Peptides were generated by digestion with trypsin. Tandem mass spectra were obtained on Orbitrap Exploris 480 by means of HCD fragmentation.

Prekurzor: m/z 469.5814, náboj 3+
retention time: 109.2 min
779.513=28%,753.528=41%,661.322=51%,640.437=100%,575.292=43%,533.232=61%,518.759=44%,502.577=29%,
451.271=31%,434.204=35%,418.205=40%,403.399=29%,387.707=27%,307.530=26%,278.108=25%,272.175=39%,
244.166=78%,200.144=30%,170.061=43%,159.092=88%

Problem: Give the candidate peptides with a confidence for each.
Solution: GSLLDFLKDGEGR [0.99]

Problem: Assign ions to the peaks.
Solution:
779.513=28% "none",753.528=41% "none",661.322=51% "y6",640.437=100% "none",575.292=43% "y10^2",533.232=61% "y5",518.759=44% "y9^2",502.577=29% "none",
451.271=31% "none",434.204=35% "none",418.205=40% "y4",403.399=29% "none",387.707=27% "y7^2",307.530=26% "none",278.108=25% "none",272.175=39% "none",
244.166=78% "none",200.144=30% "none",170.061=43% "none",159.092=88% "none"

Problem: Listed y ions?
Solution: y4, y5, y6, y7, y9 and y10.

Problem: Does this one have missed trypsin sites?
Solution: 1, after K8.

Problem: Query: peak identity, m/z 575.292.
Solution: m/z 575.292: y10^2, the last 10 residues (LDFLKDGEGR), charge 2+.

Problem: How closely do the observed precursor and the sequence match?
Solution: Calculation gives m/z 469.5807, hence an error of +1.6 ppm.